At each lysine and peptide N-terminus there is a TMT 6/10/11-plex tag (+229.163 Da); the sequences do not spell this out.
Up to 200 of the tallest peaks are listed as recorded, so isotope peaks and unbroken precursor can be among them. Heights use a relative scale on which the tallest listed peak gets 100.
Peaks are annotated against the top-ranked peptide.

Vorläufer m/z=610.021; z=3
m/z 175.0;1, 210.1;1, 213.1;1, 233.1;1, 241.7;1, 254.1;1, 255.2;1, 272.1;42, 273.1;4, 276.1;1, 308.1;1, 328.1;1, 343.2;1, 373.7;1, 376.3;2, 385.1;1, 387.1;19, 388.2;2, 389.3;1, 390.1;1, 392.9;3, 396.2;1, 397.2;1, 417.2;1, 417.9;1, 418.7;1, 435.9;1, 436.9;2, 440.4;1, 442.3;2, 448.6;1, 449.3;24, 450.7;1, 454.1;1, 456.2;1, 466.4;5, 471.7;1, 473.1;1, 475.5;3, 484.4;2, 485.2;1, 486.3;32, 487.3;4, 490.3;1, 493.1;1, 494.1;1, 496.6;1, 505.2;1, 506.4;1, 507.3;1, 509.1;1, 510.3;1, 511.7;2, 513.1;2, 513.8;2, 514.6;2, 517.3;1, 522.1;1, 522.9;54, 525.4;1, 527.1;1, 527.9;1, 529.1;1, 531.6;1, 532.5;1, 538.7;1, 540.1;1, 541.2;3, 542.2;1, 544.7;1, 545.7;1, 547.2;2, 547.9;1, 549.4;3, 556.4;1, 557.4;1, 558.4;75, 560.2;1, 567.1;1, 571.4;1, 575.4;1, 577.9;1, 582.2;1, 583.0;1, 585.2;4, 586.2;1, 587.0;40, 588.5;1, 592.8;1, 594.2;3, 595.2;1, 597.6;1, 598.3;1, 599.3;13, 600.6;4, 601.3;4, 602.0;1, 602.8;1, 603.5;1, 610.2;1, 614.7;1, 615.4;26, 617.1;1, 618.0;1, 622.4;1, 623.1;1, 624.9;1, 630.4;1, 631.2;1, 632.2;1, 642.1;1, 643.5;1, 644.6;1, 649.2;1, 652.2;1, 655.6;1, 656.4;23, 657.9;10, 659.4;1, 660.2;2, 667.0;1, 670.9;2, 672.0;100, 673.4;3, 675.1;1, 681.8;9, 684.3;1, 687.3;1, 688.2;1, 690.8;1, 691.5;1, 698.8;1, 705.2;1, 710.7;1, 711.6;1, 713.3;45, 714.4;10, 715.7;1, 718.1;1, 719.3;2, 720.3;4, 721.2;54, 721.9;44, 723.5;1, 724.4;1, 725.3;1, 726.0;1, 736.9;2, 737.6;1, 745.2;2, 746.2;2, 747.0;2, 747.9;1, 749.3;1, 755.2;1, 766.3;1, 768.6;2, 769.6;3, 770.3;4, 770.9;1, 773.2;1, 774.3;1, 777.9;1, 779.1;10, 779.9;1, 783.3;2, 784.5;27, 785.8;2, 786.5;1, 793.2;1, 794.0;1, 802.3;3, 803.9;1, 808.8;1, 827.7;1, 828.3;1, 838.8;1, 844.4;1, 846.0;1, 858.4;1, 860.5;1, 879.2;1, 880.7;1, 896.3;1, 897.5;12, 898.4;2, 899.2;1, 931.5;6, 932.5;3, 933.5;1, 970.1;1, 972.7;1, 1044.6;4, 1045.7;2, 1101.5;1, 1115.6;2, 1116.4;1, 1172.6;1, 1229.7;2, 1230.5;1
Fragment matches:
- y2+ +PR, 272.1
- y3+ +D, 387.1
- y4+ +V, 486.3
- y5+ +I, 599.3
- y7+ +GG, 713.3
- y9+ +FA, 931.5
- y9++, 466.4
- b6+, 897.5
- b6++, 449.3
- b8++ +FA, 558.4
- b10++ +GG, 615.4
- b11++ +I, 672.0
- b12++ +V, 721.2
- b13++ +D, 779.1
- b8-H2O++, 549.4
- y10++ or b7++, 522.9
- y11++ or b9++, 587.0
- y6+ or b4+, 656.4
- b5+ or y8+, 784.5
- y3+ M+1, 388.2
- y4+ M+1, 487.3
- y7+ M+1, 714.4
- b6+ M+1, 898.4
- y9+ M+1, 932.5
Best candidate: LLEAQLFAGGIVDPR, very strong
Modifications: only the fixed ones; Molecular formula: C81[13C]4H139N20[15N]O23; Bond coverage: 6 of 14; From protein: Microtubule-actin cross-linking factor 1, isoforms 1/2/3/4/5 (MACF1, Q9UPN3); Protein positions: 1770-1784

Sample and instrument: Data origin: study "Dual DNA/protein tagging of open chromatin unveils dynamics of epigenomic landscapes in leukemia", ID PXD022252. The sample was prepared from Homo sapiens. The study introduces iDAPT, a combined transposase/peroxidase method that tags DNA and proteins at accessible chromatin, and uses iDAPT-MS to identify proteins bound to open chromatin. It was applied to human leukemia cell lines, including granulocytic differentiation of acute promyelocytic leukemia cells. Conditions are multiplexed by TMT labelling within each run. Protease for the digest: trypsin. Acquisition details: instrument LTQ Orbitrap, fragmentation CID. Fragment m/z values are accurate only to about 0.5.